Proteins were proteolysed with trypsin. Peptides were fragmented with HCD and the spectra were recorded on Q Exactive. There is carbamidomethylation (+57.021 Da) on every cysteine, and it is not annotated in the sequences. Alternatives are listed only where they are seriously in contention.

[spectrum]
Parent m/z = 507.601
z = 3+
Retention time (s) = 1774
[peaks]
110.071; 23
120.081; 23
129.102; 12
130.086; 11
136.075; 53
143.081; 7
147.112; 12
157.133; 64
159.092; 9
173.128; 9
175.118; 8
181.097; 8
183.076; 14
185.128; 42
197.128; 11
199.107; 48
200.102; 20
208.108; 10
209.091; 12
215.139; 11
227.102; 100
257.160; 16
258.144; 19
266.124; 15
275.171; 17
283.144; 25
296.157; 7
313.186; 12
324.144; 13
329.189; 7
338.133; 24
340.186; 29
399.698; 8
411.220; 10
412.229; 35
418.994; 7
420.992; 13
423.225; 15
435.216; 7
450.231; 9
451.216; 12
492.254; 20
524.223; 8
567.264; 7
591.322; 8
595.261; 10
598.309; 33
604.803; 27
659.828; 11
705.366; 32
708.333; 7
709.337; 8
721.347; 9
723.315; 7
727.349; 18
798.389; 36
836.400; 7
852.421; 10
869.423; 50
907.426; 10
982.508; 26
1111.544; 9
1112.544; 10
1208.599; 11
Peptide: LAQPEIAAEWHQK - almost certain, 99%
Formula: C69H105N19O20 | Theoretical neutral mass: 1519.7783 Da | Matched intensity: 67% | Bond coverage: 11 of 12 | Neutral mass: 1519.781 Da | Order not shown by the fragments: L1-A2
Assigned peaks:
- y1, 147.112
- y2, 275.171
- y3, 412.229
- y4, 598.309
- y5, 727.349
- y6, 798.389
- y6^2+, 399.698
- y7, 869.423
- y7^2+, 435.216
- y8, 982.508
- y9, 1111.544
- y10, 1208.599
- y10^2+, 604.803
- b2, 185.128
- b3, 313.186
- y1-18, 129.102
- y1-17, 130.086
- y2-18, 257.160
- y2-17, 258.144
- y5-18, 709.337
- y11-18^2+, 659.828
- b3-17, 296.157
- a2, 157.133
- int. AA, 143.081
- int. PE-28, 199.107
- int. AQ, 200.102
- int. PE-18, 209.091
- int. PE, 227.102
- int. HQ, 266.124
- int. WH, 324.144
- int. PEI, 340.186
- int. PEIA, 411.220
- int. AEWH, 524.223
- H immonium, 110.071
- W immonium, 159.092
- y9 13C, 1112.544